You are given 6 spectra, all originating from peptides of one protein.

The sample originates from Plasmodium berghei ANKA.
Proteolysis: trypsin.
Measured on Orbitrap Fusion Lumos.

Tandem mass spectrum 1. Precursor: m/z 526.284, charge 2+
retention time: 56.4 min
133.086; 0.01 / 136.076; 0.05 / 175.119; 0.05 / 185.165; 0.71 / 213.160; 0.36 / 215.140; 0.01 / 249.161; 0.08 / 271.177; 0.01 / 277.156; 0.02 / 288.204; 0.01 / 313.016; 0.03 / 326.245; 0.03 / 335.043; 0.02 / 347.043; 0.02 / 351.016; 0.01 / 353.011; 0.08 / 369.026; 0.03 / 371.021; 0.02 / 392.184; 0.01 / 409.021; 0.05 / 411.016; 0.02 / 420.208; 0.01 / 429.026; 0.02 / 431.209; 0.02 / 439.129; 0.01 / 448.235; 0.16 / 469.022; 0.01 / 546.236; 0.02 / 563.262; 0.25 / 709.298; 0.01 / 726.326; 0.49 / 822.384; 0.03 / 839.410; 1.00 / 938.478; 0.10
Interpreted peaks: y1 +R 175.119 | y2 +L 288.204 | y3 +C(cam) 448.235 | y4 +D 563.262 | y5 +Y 726.326 | y6 +L 839.410 | y6++ 420.208 | y7 +V 938.478 | b2 +LV 213.160 | b3 +L 326.245 | y2-NH3 271.177 | y3-NH3 431.209 | y4-NH3 546.236 | y5-NH3 709.298 | y6-NH3 822.384 | a2 185.165 | int(LY-CO) 249.161 | int(LY) 277.156 | int(LYD) 392.184 | int(YDC(cam)) 439.129 | immonium Y 136.076
First choice: LVLYDC(cam)LR (0.99)

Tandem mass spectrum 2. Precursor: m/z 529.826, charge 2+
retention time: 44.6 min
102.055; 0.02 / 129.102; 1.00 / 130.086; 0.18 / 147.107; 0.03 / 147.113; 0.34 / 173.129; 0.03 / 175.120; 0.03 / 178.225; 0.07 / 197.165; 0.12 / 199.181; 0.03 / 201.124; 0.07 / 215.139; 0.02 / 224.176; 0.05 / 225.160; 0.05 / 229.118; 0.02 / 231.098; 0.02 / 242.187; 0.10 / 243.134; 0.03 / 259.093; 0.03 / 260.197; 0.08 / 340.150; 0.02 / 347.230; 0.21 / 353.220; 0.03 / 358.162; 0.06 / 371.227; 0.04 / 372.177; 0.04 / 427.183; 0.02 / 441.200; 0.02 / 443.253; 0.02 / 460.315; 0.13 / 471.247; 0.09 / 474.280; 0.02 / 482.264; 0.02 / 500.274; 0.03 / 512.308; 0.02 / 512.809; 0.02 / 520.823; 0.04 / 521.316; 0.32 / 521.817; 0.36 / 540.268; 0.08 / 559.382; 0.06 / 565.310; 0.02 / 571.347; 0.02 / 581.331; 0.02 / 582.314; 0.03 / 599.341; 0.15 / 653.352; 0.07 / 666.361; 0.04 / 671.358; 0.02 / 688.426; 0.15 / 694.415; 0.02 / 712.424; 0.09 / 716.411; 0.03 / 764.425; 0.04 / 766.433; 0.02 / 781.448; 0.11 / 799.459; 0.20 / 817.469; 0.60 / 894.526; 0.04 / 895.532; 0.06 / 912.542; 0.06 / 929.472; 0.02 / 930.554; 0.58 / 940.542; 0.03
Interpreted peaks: y1 +K 147.113 | y2 +I 260.197 | y3 +S 347.230 | y4 +I 460.315 | y5 +V 559.382 | y6 +E 688.426 | y7 +E 817.469 | y8 +L 930.554 | b2 +KL 242.187 | b3 +E 371.227 | b4 +E 500.274 | b5 +V 599.341 | b6 +I 712.424 | b7 +S 799.459 | b8 +I 912.542 | y1-H2O 129.102 | y1-NH3 130.086 | b2-H2O 224.176 | b2-NH3 225.160 | b3-H2O 353.220 | b4-H2O 482.264 | b5-H2O 581.331 | b5-NH3 582.314 | b6-H2O 694.415 | b7-H2O 781.448 | b8-H2O 894.526 | a5 571.347 | prec-H2O++ 520.823 | prec-NH3++ 521.316 | int(IS-CO) 173.129 | int(IS) 201.124 | int(LE-CO) 215.139 | int(EV) 229.118 | int(EE-CO) 231.098 | int(LE) 243.134 | int(EE) 259.093 | int(EEV-H2O) 340.150 | int(EEV) 358.162 | int(LEE) 372.177 | int(LEEV) 471.247 | immonium E 102.055 | prec-NH3++ 13C 521.817
First choice: KLEEVISIK (0.99)

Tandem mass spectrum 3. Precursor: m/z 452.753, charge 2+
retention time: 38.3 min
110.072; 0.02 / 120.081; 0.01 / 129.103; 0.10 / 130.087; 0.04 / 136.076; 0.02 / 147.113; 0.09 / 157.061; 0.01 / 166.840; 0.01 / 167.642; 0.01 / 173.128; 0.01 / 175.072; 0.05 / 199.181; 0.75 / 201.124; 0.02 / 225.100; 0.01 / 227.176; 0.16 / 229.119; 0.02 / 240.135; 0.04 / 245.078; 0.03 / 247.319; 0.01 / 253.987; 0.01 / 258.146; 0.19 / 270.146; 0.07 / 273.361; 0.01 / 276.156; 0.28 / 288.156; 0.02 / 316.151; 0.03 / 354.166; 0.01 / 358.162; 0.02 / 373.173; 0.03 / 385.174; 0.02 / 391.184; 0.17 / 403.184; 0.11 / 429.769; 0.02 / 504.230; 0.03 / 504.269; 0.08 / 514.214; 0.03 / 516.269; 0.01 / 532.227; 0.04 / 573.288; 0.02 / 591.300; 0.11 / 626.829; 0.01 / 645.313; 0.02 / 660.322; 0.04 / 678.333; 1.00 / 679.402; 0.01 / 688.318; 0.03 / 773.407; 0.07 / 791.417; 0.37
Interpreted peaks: y1 +K 147.113 | y2 +E 276.156 | y3 +D 391.184 | y4 +L 504.269 | y5 +S 591.300 | y6 +S 678.333 | y7 +L 791.417 | b2 +IL 227.176 | y1-H2O 129.103 | y1-NH3 130.087 | y2-H2O 258.146 | y3-H2O 373.173 | y5-H2O 573.288 | y6-H2O 660.322 | y7-H2O 773.407 | a2 199.181 | int(SS-H2O) 157.061 | int(LS-CO) 173.128 | int(SS) 175.072 | int(LS) 201.124 | int(LD) 229.119 | int(DE) 245.078 | int(LSS-H2O) 270.146 | int(LSS) 288.156 | int(SLD) 316.151 | int(LDE) 358.162 | int(SSLD) 403.184
First choice: ILSSLDEK (0.99)

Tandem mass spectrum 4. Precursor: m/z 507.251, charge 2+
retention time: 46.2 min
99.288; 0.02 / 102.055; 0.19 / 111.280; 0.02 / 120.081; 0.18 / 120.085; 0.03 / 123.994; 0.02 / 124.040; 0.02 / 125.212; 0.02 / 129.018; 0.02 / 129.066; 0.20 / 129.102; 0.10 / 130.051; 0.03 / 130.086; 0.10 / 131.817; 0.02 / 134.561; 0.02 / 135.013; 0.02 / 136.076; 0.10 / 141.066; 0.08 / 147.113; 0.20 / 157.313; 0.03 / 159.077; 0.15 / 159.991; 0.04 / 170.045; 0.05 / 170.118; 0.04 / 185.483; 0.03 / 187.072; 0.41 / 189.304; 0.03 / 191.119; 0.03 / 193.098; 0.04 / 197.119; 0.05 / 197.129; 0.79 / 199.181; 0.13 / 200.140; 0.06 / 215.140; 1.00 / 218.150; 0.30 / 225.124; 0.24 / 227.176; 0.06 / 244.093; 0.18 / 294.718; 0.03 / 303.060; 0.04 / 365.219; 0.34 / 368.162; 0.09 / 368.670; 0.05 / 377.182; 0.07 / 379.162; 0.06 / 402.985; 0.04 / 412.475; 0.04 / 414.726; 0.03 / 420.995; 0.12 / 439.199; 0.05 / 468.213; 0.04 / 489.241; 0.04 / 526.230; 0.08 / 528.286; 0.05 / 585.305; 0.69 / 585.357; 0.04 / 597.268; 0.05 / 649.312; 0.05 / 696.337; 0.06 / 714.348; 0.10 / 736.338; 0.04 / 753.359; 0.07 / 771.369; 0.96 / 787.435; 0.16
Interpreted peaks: y1 +K 147.113 | y2 +A 218.150 | y3 +F 365.219 | y4 +Y 528.286 | y5 +G 585.305 | y6 +E 714.348 | y7 +G 771.369 | y1-H2O 129.102 | y1-NH3 130.086 | y2-H2O 200.140 | y6-H2O 696.337 | y7-H2O 753.359 | y7-H2O++ 377.182 | b2-H2O 225.124 | b5-H2O 468.213 | a1 102.055 | a2 215.140 | int(GE-CO) 159.077 | int(GE) 187.072 | int(GEG) 244.093 | int(GYF) 368.162 | int(GYFA) 439.199 | immonium F 120.081 | immonium Y 136.076
First choice: EIGEGYFAK (0.99)

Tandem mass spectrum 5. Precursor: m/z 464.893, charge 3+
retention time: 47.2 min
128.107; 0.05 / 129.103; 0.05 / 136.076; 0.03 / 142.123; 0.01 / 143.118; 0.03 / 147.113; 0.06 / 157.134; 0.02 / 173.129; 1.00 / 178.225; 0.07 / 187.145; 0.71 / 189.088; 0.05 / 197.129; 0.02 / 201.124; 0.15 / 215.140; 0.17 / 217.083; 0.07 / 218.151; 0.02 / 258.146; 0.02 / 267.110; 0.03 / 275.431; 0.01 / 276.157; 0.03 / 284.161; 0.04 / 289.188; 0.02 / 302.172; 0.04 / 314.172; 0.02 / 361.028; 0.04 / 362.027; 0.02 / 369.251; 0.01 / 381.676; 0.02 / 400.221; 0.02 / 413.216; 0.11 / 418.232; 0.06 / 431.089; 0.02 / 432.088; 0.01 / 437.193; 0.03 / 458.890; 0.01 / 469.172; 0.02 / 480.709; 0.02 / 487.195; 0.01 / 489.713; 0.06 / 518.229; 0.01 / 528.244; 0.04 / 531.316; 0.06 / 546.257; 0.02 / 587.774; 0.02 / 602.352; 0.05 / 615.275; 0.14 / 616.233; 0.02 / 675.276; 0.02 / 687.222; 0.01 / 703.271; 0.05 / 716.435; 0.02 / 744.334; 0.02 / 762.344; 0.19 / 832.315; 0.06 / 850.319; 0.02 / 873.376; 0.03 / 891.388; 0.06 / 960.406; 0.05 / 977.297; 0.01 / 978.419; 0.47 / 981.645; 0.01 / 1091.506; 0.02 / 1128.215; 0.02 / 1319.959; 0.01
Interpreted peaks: y1 +K 147.113 | y2 +E 276.157 | y3 +H 413.216 | y4 +D 528.244 | y5 +S 615.275 | y6 +F 762.344 | y6++ 381.676 | y7 +E 891.388 | y8 +S 978.419 | y8++ 489.713 | y9 +L 1091.506 | y9++ 546.257 | b2 +SI 201.124 | b3 +T 302.172 | y1-H2O 129.103 | y2-H2O 258.146 | y6-H2O 744.334 | y7-H2O 873.376 | y7-H2O++ 437.193 | y8-H2O 960.406 | y8-H2O++ 480.709 | y10-H2O++ 587.774 | b3-H2O 284.161 | a2 173.129 | prec-H2O+++ 458.890 | int(IT-CO) 187.145 | int(SE-CO) 189.088 | int(IT-H2O) 197.129 | int(IT) 215.140 | int(SE) 217.083 | int(HE) 267.110 | int(SDHE) 469.172 | int(FSDH) 487.195
First choice: SITLSEFSDHEK (0.99)

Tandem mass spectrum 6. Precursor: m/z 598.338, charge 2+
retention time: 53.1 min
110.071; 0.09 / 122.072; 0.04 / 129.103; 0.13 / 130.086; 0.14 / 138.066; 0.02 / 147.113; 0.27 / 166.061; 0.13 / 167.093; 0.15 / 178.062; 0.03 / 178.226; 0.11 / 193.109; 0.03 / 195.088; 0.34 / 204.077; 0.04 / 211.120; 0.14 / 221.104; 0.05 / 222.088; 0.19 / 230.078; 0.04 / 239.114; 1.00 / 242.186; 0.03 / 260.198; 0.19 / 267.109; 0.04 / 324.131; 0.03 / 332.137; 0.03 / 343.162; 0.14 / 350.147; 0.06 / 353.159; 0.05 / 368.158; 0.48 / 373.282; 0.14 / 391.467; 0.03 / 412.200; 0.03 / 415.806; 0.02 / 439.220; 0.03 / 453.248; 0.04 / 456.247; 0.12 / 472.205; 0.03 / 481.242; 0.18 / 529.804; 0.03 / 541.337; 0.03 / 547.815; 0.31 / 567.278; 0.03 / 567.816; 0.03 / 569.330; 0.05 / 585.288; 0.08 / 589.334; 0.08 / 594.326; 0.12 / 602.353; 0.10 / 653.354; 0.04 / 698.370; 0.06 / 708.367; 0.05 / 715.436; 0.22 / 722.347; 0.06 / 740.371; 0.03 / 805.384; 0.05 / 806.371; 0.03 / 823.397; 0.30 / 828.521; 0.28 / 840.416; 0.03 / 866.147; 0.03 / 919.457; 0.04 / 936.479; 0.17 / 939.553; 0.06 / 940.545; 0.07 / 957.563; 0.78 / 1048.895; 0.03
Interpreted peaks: y1 +K 147.113 | y2 +L 260.198 | y3 +L 373.282 | y5 +ND 602.353 | y6 +I 715.436 | y7 +I 828.521 | y8 +E 957.563 | y9++ +H 547.815 | b2 +TH 239.114 | b3 +E 368.158 | b4 +I 481.242 | b5 +I 594.326 | b6 +N 708.367 | b7 +D 823.397 | b7++ 412.200 | b8 +L 936.479 | y1-H2O 129.103 | y1-NH3 130.086 | y2-H2O 242.186 | y8-H2O 939.553 | y8-NH3 940.545 | b2-H2O 221.104 | b3-H2O 350.147 | b7-H2O 805.384 | b7-NH3 806.371 | b8-NH3 919.457 | a2 211.120 | a4 453.248 | prec-H2O++ 589.334 | int(ND) 230.078 | int(HE) 267.109 | int(IND) 343.162 | int(IIND) 456.247 | immonium H 110.071
First choice: THEIINDLLK (0.99)

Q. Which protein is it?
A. LCCL domain-containing protein (PBANKA_1300700, A0A509API0).